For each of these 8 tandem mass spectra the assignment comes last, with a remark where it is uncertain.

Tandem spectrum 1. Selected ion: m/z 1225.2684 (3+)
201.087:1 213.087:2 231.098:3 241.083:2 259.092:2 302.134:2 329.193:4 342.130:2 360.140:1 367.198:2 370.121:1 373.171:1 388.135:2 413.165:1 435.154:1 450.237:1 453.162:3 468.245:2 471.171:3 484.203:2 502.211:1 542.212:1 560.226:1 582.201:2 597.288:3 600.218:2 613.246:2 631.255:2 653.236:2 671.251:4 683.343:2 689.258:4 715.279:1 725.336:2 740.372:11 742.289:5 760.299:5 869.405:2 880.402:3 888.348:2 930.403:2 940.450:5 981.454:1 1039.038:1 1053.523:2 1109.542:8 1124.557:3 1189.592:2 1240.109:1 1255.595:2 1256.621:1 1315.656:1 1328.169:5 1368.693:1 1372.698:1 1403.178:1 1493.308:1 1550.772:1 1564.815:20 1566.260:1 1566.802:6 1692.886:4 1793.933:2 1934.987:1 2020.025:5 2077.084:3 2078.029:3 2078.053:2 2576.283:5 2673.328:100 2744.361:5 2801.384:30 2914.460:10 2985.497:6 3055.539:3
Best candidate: EEETEAAIGAPPTATEGPETKPVLMALAEGPGAEGPR - 99%
Error: +0.1 ppm | Taxon: Homo sapiens | Measured neutral mass: 3672.783 Da
Assignments: 201.087 int(EA); 231.098 a2; 241.083 b2-18; 259.092 b2; 302.134 int(TEA); 329.193 y3; 360.140 a3; 367.198 int(APPT); 370.121 b3-18; 373.171 int(TEAA); 388.135 b3; 413.165 int(EGPE); 468.245 int(PPTAT); 471.171 b4-18; 597.288 int(PPTATE); 600.218 b5-18; 671.251 b6-18; 683.343 y7; 689.258 b6; 740.372 y8; 742.289 b7-18; 760.299 b7; 869.405 y9; 930.403 b9; 940.450 y10; 1039.038 y21^2; 1053.523 y11; 1124.557 y12; 1189.592 y24^2; 1240.109 y25^2; 1255.595 y13; 1328.169 y27-18^2; 1368.693 y14; 1372.698 y28^2; 1403.178 b28^2; 1564.815 y16; 1692.886 y17; 1793.933 y18; 2020.025 y20; 2077.084 y21; 2576.283 y26; 2673.328 y27; 2744.361 y28; 2801.384 y29; 2914.460 y30; 2985.497 y31

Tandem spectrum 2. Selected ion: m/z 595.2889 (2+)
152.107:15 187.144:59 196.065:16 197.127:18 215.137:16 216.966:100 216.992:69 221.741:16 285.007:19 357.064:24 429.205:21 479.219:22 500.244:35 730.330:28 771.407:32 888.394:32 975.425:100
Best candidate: ITNM[Oxidation]TFQYR - 60%
Measured neutral mass: 1188.563 Da
Assignments: 187.144 a2; 197.127 b2-18; 215.137 b2; 479.219 y7-18^2; 975.425 y7

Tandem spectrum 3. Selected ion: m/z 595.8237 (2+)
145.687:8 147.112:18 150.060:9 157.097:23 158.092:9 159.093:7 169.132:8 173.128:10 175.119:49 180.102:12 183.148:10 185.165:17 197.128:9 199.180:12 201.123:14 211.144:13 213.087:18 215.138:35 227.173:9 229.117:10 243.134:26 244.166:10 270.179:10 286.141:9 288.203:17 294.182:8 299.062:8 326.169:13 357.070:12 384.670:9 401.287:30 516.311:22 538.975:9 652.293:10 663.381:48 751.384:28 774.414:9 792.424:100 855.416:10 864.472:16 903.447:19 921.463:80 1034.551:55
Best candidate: GVLEEFDLIR - 99%
Error: -1.2 ppm | Taxon: Homo sapiens | Measured neutral mass: 1189.633 Da
Assignments: 157.097 b2; 158.092 y1-17; 175.119 y1; 199.180 int(LI-28); 201.123 int(DL-28); 215.138 int(LE-28); 227.173 int(LI); 229.117 int(DL); 243.134 int(LE); 270.179 b3; 288.203 y2; 401.287 y3; 516.311 y4; 663.381 y5; 774.414 y6-18; 792.424 y6; 903.447 b8; 921.463 y7; 1034.551 y8

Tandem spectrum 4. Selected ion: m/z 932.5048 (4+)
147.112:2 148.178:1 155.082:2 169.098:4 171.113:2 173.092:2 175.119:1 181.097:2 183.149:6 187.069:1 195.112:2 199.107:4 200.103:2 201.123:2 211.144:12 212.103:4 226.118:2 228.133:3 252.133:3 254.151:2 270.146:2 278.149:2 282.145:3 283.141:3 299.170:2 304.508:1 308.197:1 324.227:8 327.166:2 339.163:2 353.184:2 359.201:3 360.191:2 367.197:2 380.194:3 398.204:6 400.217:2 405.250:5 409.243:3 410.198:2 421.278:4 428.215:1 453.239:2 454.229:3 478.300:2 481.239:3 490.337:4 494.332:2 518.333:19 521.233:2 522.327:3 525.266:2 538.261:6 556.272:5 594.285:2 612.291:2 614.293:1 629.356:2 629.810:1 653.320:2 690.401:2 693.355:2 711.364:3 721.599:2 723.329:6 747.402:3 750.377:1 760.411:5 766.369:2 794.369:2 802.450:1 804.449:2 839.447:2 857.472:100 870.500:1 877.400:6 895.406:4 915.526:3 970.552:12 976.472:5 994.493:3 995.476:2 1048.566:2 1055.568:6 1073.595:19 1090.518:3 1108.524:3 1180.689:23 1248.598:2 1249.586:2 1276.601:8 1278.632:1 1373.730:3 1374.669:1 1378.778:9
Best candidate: ASPATQPPPLLPPSATGPDATVGGPAPTPLLPPSATASVK - 90%
Error: +0.6 ppm | Taxon: Homo sapiens | Measured neutral mass: 3725.990 Da
Assignments: 147.112 y1; 155.082 int(GP); 169.098 int(PA); 171.113 int(PT-28); 173.092 int(AT); 181.097 int(PT-18); 183.149 int(PL-28); 187.069 int(DA); 195.112 int(PP); 199.107 int(PT); 201.123 int(TV); 211.144 int(PL); 212.103 int(GGP); 226.118 int(QP); 228.133 a3; 252.133 int(PAT-18); 270.146 int(PAT); 282.145 int(PPS); 283.141 int(GGPA); 299.170 a4; 308.197 int(PPL); 324.227 int(PLL); 327.166 b4; 367.197 int(PAPT); 398.204 int(PATQ); 400.217 a5; 405.250 int(PPPL); 409.243 int(PTPL); 410.198 b5-18; 421.278 int(PPLL); 428.215 b5; 454.229 int(PPSAT); 518.333 int(PPPLL); 522.327 int(PTPLL); 525.266 int(PPSATA); 538.261 b6-18; 556.272 b6; 653.320 b7; 750.377 b8; 760.411 y8; 802.450 y17^2; 839.447 y9-18; 857.472 y9; 970.552 y10; 1055.568 b11-18; 1073.595 b11; 1180.689 y12; 1378.778 y14

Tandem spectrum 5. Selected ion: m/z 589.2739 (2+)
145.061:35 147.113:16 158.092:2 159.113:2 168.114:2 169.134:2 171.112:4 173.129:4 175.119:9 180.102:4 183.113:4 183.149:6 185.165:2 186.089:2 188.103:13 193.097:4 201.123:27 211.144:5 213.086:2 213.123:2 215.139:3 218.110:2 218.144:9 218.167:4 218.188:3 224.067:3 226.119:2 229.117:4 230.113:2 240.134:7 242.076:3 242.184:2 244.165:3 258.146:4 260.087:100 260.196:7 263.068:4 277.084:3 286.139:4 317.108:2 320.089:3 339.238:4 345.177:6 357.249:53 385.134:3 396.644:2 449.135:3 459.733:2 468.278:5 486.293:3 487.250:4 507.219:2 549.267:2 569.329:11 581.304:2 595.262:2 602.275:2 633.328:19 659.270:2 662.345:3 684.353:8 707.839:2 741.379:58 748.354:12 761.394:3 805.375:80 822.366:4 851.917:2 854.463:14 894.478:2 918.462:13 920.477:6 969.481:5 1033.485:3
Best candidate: SGDLGDM[Oxidation]EPLK - 99%
Error: -0.0 ppm | Taxon: Homo sapiens | Measured neutral mass: 1176.533 Da
Assignments: 145.061 b2; 147.113 y1; 171.112 int(LG); 183.149 int(PL-28); 201.123 int(DL-28); 211.144 int(PL); 229.117 int(DL); 242.076 b3-18; 242.184 y2-18; 260.087 b3; 260.196 y2; 263.068 int(DM[Oxidation]); 277.084 int(M[Oxidation]E); 286.139 int(GDL); 320.089 int(GDM[Oxidation]); 339.238 y3-18; 357.249 y3; 449.135 int(GDM[Oxidation]E); 459.733 y8^2; 468.278 y4-18; 486.293 y4; 569.329 y5-64; 633.328 y5; 684.353 y6-64; 741.379 y7-64; 748.354 y6; 805.375 y7; 854.463 y8-64; 918.462 y8; 1033.485 y9

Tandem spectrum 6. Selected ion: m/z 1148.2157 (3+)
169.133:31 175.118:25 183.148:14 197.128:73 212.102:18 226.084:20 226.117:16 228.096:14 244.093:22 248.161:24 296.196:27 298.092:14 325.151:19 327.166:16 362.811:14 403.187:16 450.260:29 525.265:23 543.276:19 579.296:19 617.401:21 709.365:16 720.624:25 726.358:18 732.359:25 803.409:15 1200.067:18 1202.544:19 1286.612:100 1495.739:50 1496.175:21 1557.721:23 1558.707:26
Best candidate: ENVSILAEDLEGSLASSVAGPNSESM[Oxidation]IFETTTK - 90%
Error: -2.7 ppm | Taxon: Homo sapiens | Measured neutral mass: 3441.625 Da
Assignments: 226.084 b2-18; 226.117 int(AGP); 244.093 b2; 248.161 y2; 325.151 b3-18; 450.260 y4; 525.265 b5-18; 543.276 b5; 579.296 y5; 726.358 y6; 1202.544 y10; 1557.721 y14

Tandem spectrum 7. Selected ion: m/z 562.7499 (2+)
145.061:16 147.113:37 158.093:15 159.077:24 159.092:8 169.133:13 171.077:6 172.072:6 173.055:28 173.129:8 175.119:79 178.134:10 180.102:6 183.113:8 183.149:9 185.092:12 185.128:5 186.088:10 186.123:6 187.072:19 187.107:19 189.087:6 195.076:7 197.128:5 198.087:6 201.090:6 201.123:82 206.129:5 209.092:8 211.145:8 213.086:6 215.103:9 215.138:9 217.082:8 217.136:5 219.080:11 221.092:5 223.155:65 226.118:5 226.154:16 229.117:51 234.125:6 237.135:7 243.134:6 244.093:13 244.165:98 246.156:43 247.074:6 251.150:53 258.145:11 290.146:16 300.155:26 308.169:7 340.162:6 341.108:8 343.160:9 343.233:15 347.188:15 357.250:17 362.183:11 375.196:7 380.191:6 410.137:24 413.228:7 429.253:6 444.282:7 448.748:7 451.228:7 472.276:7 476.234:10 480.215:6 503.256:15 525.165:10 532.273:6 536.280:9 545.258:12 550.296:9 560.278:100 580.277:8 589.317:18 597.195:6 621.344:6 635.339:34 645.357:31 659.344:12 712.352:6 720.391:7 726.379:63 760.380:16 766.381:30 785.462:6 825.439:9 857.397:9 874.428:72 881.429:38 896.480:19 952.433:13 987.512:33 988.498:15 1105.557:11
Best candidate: GDADMYDLPK - 99%
Error: -0.3 ppm | Taxon: Homo sapiens | Measured neutral mass: 1123.485 Da
Assignments: 145.061 a2; 147.113 y1; 173.055 b2; 226.154 y2-18; 244.093 b3; 244.165 y2; 341.108 b4-18; 357.250 y3; 472.276 y4; 635.339 y5; 766.381 y6

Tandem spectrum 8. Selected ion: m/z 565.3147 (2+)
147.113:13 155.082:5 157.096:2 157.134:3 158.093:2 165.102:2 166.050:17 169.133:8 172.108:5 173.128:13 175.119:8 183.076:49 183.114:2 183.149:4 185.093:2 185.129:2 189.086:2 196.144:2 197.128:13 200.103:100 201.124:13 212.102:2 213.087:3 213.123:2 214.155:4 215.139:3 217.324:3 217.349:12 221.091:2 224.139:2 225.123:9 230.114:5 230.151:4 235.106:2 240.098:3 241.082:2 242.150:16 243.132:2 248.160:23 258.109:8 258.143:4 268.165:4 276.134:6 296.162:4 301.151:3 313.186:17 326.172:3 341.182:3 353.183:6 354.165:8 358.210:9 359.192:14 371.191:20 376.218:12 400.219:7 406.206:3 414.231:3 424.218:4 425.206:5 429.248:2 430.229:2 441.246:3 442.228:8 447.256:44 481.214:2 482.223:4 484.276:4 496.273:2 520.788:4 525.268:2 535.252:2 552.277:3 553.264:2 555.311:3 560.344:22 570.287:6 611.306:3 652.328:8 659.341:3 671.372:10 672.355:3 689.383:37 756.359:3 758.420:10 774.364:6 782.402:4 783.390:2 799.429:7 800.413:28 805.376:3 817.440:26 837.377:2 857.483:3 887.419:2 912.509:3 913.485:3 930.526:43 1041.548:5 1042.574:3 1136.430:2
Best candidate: QALQEEGKVK - 75%
Measured neutral mass: 1128.615 Da
Assignments: 147.113 y1; 157.134 int(AL-28); 172.108 a2; 183.076 b2-17; 185.129 int(AL); 200.103 b2; 214.155 int(LQ-28); 230.114 int(QE-28); 240.098 int(QE-18); 242.150 int(LQ); 258.109 int(QE); 296.162 b3-17; 313.186 b3; 353.183 int(LQE-18); 371.191 int(LQE); 400.219 y7-18^2; 424.218 b4-17; 441.246 b4; 442.228 int(ALQE); 552.277 b5-18; 553.264 b5-17; 560.344 y5; 570.287 b5; 671.372 y6-18; 672.355 y6-17; 689.383 y6; 756.359 b7; 799.429 y7-18; 800.413 y7-17; 817.440 y7; 912.509 y8-18; 930.526 y8

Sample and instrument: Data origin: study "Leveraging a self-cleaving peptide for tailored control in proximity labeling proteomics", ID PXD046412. This sample is of Homo sapiens origin. Digestion: trypsin. Instrument of acquisition: Q Exactive HF. Fragment peaks have been charge-reduced to 1+ wherever their charge could be determined.